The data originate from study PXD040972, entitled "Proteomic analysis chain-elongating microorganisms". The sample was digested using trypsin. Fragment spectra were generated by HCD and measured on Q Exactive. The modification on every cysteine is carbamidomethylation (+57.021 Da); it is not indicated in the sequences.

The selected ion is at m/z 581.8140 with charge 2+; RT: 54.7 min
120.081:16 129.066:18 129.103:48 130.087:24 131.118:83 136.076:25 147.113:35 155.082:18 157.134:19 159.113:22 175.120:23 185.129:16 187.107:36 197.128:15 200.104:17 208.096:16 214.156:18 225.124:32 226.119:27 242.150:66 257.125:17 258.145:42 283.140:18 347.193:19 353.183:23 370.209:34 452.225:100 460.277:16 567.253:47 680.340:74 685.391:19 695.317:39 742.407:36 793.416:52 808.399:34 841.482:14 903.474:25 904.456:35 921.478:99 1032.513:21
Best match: LQQILDYNR - 99%
Monoisotopic mass: 1161.6142 Da
Mass error: -0.7 ppm
Matched intensity: 52%
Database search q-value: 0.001
Neutral mass: 1161.613 Da
Explained peaks:
| m/z | ion |
|---|---|
| 452.225 | y3 |
| 921.478 | y7 |
| 680.340 | y5 |
| 242.150 | b2 |
| 793.416 | y6 |
| 567.253 | y4 |
| 904.456 | y7-NH3 |
| 370.209 | b3 |
| 225.124 | b2-NH3 |
| 136.076 | imm Y |
| 903.474 | y7-H2O |
| 353.183 | b3-NH3 |
| 175.120 | y1 |
| 1032.513 | y8-NH3 |
| 214.156 | a2 |
| 257.125 | int. QQ |
Likely co-fragmented peptide: QAIDGDTAQVGPQIAEK/3 at m/z 580.96, with y1 147.113, b2 200.104, y3 347.193, y4 460.277, y6 685.391, y7 742.407, y8 841.482